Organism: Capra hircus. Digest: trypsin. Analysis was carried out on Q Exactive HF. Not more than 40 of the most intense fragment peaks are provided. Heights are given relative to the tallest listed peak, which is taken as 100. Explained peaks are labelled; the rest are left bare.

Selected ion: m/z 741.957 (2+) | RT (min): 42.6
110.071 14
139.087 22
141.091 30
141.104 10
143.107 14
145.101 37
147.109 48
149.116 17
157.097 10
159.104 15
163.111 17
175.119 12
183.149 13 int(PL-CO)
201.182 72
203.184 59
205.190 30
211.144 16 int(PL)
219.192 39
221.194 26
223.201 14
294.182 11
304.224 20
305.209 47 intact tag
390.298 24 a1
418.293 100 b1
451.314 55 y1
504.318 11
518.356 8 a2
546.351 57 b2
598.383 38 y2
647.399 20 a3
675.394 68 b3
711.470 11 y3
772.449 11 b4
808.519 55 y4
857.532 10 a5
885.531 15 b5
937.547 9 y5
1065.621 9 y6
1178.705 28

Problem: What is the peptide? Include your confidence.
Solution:
#1 (+304.21)-IQEPLFK(+304.21) (99%)

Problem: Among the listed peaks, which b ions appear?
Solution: b1, b2, b3, b4 and b5.

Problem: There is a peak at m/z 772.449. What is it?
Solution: What appears at m/z 772.449 is b4, namely the first 4 residues (IQEP), charge 1+.